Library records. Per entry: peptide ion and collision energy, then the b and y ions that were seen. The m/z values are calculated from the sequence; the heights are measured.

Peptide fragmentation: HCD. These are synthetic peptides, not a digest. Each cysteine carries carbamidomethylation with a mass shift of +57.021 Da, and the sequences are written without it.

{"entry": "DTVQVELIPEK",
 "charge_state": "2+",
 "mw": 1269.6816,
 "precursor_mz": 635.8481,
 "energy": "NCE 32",
 "peak_mz": [147.113,217.082,276.155,316.150,373.208,444.209,486.292,599.376,672.320,728.419,785.404,827.487,955.546,1054.614],
 "i": [15,18,6,6,100,4,11,6,2,19,2,26,21,5],
 "label": ["y1","b2","y2","b3","y3","b4","y4","y5","b6","y6","b7","y7","y8","y9"]}

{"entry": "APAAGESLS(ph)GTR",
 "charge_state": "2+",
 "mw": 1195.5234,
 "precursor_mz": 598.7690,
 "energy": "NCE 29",
 "peak_mz": [169.097,175.119,240.134,311.171,333.188,368.193,497.235,500.186,563.250,584.267,700.303,886.367,957.404,1028.441],
 "i": [95,13,100,56,20,10,16,6,85,5,17,53,47,45],
 "label": ["b2","y1","b3","b4","y3","b5","b6","y4","y11^2","b7","y6","y8","y9","y10"]}

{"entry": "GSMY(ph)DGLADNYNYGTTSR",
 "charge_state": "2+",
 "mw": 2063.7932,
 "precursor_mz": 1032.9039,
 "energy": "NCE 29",
 "peak_mz": [175.119,262.151,363.199,464.246,519.131,521.268,634.158,684.331,798.374,804.263,961.437,1075.480,1190.507,1261.544,1374.628,1431.650,1546.677],
 "i": [8,6,8,7,18,58,14,39,36,15,27,54,81,100,8,37,24],
 "label": ["y1","y2","y3","y4","b4","y5","b5","y6","y7","b7","y8","y9","y10","y11","y12","y13","y14"]}

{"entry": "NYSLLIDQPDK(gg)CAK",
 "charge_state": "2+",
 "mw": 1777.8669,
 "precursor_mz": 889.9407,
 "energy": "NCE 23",
 "peak_mz": [147.113,278.114,365.146,378.181,478.230,591.314,620.318,651.330,704.398,707.872,751.388,819.425,832.398,832.919,947.483,960.457,1075.484,1159.563,1188.568,1301.652,1401.701,1414.736,1501.768],
 "i": [5,21,9,13,15,50,12,6,38,5,40,25,63,24,27,28,100,5,65,39,7,10,8],
 "label": ["y1","b2","b3","y3","b4","b5","y4","y10^2","b6","y11^2","y12^2","b7","y6","y13^2","b8","y7","y8","b10","y9","y10","b11","y11","y12"]}